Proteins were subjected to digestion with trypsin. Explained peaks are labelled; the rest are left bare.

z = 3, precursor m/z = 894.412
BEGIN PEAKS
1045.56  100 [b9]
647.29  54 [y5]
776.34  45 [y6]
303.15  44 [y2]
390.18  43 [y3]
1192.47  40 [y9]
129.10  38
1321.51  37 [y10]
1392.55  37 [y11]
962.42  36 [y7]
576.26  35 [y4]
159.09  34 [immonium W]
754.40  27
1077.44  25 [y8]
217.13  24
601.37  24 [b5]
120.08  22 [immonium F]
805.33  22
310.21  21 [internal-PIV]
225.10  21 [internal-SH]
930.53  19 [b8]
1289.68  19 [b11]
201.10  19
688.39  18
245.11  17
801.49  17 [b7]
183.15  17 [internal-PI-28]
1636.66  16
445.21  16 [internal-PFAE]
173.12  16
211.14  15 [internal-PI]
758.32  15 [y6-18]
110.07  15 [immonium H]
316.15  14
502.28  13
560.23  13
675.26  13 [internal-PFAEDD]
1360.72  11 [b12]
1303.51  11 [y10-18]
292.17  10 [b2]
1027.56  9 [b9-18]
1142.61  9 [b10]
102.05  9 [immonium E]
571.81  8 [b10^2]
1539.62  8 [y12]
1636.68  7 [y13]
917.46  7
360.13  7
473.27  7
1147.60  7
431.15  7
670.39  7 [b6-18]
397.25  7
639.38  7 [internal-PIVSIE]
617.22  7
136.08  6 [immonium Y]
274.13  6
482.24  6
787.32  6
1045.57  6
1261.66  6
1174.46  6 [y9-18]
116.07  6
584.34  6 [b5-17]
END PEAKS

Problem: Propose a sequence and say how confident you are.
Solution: {"KYPIVSIEDPFAEDDWEAWSHF": "99%"}

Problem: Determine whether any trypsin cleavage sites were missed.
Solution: Yes, 1: after K1.